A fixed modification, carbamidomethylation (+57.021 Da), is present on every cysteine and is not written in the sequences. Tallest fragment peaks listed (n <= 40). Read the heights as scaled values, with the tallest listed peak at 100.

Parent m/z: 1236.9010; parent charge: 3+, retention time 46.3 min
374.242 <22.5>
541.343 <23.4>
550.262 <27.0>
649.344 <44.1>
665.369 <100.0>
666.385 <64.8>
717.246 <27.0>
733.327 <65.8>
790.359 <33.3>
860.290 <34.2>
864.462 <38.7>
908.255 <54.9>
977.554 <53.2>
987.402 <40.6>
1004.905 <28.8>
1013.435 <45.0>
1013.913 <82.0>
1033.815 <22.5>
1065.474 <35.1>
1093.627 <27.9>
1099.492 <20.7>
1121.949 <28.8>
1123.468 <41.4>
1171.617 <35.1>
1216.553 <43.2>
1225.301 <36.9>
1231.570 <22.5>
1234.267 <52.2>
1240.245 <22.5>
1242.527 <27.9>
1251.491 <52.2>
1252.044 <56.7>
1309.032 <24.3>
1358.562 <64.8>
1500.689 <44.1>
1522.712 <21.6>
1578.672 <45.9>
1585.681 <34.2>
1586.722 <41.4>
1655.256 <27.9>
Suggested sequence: LLNLSPQNLVDCVSEN[Deamidated]DGCGGGYM[Oxidation]TNAFQYVQK (confidence 0.40) or LLNLSPQNLVDCVSENDGCGGGYM[Oxidation]TNAFQYVQK with an M+1 precursor (confidence 0.25) or LLNLSPQN[Deamidated]LVDCVSENDGCGGGYM[Oxidation]TNAFQYVQK (confidence 0.10) or other (confidence 0.25)
What each peak is (top candidate): 374.242: y3 +VQK, 665.369: y5 +QY, 1522.712: y13, 790.359: y14²⁺ +G, 1013.913: y18²⁺, 1121.949: y20²⁺ +SE, 1251.491: y22²⁺ +CV, 1309.032: y23²⁺ +D, 1358.562: y24²⁺ +V, 541.343: b5, 1004.905: y18-H2O²⁺, 1242.527: y22-H2O²⁺

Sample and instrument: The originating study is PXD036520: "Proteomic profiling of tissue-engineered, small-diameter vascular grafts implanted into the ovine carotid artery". Material from Ovis aries was analysed. Protease used: trypsin. The spectra were recorded on timsTOF Pro.